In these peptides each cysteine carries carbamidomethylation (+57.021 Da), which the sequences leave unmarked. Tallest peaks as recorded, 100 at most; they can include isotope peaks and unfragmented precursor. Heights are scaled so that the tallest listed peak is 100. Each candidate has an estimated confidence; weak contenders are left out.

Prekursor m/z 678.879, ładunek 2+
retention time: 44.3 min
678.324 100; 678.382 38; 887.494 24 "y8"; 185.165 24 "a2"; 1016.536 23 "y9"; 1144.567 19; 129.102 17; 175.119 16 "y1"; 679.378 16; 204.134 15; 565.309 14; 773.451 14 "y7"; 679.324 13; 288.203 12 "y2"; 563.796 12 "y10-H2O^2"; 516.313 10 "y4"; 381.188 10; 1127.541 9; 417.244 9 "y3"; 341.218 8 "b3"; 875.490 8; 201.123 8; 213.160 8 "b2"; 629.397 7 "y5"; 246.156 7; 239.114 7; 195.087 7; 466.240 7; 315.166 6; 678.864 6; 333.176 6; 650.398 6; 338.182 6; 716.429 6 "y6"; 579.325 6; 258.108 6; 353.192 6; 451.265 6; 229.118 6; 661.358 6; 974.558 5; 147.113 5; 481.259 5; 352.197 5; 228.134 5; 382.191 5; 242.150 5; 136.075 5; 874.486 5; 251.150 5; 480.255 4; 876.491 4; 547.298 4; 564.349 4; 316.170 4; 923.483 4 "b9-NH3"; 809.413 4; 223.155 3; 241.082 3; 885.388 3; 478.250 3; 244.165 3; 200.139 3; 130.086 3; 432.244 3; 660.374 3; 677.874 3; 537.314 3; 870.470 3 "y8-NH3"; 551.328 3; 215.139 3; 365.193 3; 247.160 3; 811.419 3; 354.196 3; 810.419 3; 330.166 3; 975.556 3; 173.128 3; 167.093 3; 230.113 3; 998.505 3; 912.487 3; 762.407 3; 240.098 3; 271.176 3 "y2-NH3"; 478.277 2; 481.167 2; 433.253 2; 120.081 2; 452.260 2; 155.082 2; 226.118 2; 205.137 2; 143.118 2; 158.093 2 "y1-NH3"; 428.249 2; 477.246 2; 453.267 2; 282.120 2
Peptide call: VIQENGSLVEIR (prob. 99%)
Modifications: none
Chemical formula: C58H101N17O20
Calculated mass: 1355.7409 Da
Bond coverage: 10 of 11
Protein's organism: Homo sapiens
Residues the ladder does not order: V1-I2

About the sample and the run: Taxon: Homo sapiens. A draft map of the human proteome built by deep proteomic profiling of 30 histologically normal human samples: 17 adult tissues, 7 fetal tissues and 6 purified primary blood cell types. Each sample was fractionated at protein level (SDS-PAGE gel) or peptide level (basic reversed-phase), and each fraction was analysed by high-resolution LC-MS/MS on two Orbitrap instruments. Conditions of this sample: clinical group: histologically normal; time: fetal; material: liver; extract: basic reversed-phase peptide fractionation; method: basic reversed-phase fractionation, LTQ Orbitrap Elite; fraction: 06. The fragments were produced by HCD.